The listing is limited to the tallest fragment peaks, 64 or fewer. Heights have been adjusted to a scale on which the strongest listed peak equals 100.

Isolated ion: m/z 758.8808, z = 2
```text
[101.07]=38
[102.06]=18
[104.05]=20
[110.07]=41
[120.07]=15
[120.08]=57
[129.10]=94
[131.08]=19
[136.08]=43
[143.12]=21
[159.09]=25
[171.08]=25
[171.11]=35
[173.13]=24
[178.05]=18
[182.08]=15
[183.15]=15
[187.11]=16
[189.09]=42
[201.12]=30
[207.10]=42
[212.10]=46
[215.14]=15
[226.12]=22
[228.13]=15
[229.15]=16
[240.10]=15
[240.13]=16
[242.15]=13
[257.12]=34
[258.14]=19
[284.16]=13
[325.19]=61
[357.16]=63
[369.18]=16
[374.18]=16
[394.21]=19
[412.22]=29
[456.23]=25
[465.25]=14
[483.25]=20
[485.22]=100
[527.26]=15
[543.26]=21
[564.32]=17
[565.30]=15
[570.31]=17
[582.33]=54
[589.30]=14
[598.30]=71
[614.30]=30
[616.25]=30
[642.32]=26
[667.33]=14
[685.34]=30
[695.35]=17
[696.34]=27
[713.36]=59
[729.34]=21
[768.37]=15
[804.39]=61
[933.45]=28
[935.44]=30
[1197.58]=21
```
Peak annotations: 120.07: y1 +T; 207.10: y2 +S; 804.39: y7; 935.44: y8 +M; 171.11: b2 +AV; 258.14: b3 +S; 582.33: b6 +PNL; 713.36: b7 +M; 1197.58: b11; 102.06: y1-H2O; 189.09: y2-H2O; 240.13: b3-H2O; 564.32: b6-H2O; 695.35: b7-H2O; 696.34: b7-NH3; 143.12: a2; 284.16: VSP internal; 325.19: PNL internal; 357.16: PMQ internal; 412.22: SPNL internal; 456.23: PNLM internal; 485.22: PMQQ internal; 598.30: PMQQI internal; 101.07: immonium Q; 104.05: immonium M
Shortlist:
* AVSPNLMPMQQIST: 99%
Modifications: none
Molecular formula: C64H109N17O21S2
Cleavages seen: 7 of 13
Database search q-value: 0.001
From protein: Succinyl-CoA:3-ketoacid coenzyme A transferase 1, mitochondrial (Oxct1, Q9D0K2)
Species: Mus musculus
Residues whose order the peaks leave open: A1-V2, P4-L6, P8-Q11

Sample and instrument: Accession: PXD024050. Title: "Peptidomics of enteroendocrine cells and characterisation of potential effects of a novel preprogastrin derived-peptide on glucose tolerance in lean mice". The sample was taken from Mus musculus. Was there a digestion step? No, the peptides were measured without protease treatment. Tandem mass spectra were obtained on Q Exactive.